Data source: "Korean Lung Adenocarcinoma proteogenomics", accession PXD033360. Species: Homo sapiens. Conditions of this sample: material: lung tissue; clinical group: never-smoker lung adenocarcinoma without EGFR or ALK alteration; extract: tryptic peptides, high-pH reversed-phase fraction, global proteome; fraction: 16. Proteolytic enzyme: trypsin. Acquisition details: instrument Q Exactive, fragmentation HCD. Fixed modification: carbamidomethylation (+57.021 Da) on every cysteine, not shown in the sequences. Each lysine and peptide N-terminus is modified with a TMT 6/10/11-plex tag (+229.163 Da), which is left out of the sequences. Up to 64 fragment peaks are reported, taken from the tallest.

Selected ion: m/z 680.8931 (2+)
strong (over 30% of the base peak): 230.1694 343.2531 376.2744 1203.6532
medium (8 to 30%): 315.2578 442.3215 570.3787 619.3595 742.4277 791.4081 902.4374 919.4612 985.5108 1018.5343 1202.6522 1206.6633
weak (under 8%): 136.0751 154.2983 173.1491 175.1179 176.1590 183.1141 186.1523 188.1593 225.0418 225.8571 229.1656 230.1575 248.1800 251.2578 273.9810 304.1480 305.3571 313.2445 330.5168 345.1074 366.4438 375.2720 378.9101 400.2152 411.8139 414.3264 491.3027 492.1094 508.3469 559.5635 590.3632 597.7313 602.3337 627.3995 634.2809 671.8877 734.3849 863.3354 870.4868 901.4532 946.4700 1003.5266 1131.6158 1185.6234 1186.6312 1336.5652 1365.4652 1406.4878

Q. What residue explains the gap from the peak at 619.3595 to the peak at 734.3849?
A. The difference is 115.0254, which corresponds to aspartate (D), residue mass 115.0269.

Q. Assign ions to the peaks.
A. 230.1694: intact tag | 376.2744: y1 | 343.2531: b1 | 315.2578: a1 | 742.4277: b5 | 619.3595: y3 | 442.3215: b2 | 1018.5343: y7 | 985.5108: b7 | 791.4081: y5 | 570.3787: b3 | 919.4612: y6 | 902.4374: y6-NH3 | 414.3264: a2 | 491.3027: y2 | 602.3337: y3-NH3 | 901.4532: y6-H2O | 734.3849: y4 | 870.4868: b6 | 671.8877: prec-H2O²⁺ | 627.3995: b4

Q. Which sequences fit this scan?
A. LVQGDQDK
Confidence: 99%
Close rivals: none

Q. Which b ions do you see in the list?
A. b1, b2, b3, b4, b5, b6 and b7.

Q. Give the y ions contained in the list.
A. y1, y2, y3, y4, y5, y6 and y7.